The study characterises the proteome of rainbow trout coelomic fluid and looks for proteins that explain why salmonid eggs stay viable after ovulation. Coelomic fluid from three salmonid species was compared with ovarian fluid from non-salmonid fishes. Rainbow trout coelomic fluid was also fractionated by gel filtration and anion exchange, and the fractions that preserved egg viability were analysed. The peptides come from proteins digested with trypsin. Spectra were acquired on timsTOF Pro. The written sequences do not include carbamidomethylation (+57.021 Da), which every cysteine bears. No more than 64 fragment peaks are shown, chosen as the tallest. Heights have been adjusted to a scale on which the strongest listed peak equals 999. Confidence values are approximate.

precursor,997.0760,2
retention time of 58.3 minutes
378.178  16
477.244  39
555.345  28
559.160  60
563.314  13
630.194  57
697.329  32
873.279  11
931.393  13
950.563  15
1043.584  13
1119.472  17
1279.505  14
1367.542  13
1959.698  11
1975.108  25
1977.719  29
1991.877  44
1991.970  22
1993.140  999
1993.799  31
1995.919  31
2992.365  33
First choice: VLVKDPLGQPVQGVSVTTR (confidence 60%); or something else (confidence 40%)
Explained peaks: y5 at 563.314, y10 at 1043.584, b5 at 555.345, b9 at 950.563, precursor at 1993.140